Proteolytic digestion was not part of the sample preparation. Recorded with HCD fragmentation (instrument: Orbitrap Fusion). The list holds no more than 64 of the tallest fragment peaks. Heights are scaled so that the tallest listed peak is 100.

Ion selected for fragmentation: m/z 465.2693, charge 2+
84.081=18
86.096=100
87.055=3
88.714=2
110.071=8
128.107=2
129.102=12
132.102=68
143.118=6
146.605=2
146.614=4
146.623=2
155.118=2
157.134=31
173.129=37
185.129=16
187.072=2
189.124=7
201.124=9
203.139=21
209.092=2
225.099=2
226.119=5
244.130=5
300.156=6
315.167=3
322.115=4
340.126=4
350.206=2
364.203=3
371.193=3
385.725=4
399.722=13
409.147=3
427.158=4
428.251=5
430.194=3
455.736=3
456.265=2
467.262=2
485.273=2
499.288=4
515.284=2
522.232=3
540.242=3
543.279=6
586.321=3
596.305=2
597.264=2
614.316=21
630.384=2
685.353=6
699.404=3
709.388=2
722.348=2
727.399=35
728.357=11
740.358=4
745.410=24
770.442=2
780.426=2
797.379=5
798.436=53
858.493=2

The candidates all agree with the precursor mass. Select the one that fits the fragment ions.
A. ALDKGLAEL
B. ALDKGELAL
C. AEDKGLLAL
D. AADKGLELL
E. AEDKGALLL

It is B, ALDKGELAL.

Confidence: 0.99
Assignments: immonium K-NH3 = 84.081; immonium L/I = 86.096; y1 = 132.102; a2 = 157.134; b2 = 185.129; internal-GE = 187.072; y2 = 203.139; internal-DK = 244.130; b3 = 300.156; internal-KGE = 315.167; b7²⁺ = 364.203; internal-GELA = 371.193; b8²⁺ = 399.722; b4 = 428.251; internal-DKGE = 430.194; p-H2O²⁺ = 456.265; b5-H2O = 467.262; b5 = 485.273; a6 = 586.321; b6-H2O = 596.305; b6 = 614.316; y6 = 630.384; a7 = 699.404; b7-H2O = 709.388; b7 = 727.399; y7 = 745.410; a8 = 770.442; b8-H2O = 780.426; b8 = 798.436; y8 = 858.493
Looks chimeric with: SLSDHSLGI (2+), giving y2 = 189.124; b2 = 201.124; b5 = 540.242; y7 = 728.357; b7 = 740.358; b8 = 797.379